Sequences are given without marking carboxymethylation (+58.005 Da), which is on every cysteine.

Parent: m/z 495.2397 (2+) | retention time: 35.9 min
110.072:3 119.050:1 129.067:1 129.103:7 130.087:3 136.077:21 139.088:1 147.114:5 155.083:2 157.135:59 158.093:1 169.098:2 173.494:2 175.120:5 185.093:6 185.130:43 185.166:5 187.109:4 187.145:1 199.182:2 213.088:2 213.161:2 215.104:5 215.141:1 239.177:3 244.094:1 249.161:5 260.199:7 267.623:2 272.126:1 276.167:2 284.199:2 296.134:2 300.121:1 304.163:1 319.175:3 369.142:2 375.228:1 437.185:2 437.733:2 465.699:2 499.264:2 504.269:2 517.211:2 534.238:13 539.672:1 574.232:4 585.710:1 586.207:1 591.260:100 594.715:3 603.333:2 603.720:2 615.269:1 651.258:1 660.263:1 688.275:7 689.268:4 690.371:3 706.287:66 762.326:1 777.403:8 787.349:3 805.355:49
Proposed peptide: ALVDGPCTR
Confidence: high
Modifications: only the fixed ones
Monoisotopic mass: 988.4648 Da
Precursor error: +0.1 ppm
Cleavages seen: 7 of 8
Order not shown by the fragments: A1-L2
Interpreted peaks:
110.072 3 ?
119.050 1 ?
129.067 1 ?
129.103 7 ?
130.087 3 ?
136.077 21 ?
139.088 1 ?
147.114 5 ?
155.083 2 internal-GP
157.135 59 a(2)
158.093 1 y(1)-17
169.098 2 ?
173.494 2 ?
175.120 5 y(1)
185.093 6 ?
185.130 43 b(2)
185.166 5 internal-LV-28
187.109 4 internal-VD-28
187.145 1 ?
199.182 2 ?
213.088 2 ?
213.161 2 internal-LV
215.104 5 internal-VD
215.141 1 ?
239.177 3 ?
244.094 1 ?
249.161 5 ?
260.199 7 ?
267.623 2 y(4)^2+
272.126 1 internal-VDG
276.167 2 y(2)
284.199 2 b(3)
296.134 2 y(5)^2+
300.121 1 ?
304.163 1 ?
319.175 3 ?
369.142 2 ?
375.228 1 ?
437.185 2 y(3)
437.733 2 ?
465.699 2 ?
499.264 2 ?
504.269 2 ?
517.211 2 y(4)-17
534.238 13 y(4)
539.672 1 ?
574.232 4 y(5)-17
585.710 1 ?
586.207 1 ?
591.260 100 y(5)
594.715 3 ?
603.333 2 ?
603.720 2 ?
615.269 1 ?
651.258 1 ?
660.263 1 ?
688.275 7 y(6)-18
689.268 4 ?
690.371 3 ?
706.287 66 y(6)
762.326 1 ?
777.403 8 ?
787.349 3 y(7)-18
805.355 49 y(7)

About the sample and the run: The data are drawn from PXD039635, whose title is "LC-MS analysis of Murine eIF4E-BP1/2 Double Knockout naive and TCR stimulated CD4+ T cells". Taxonomy: Mus musculus. Experimental condition: material: CD4+ T cells. The proteins had been digested by trypsin. Spectra were acquired on Orbitrap Fusion.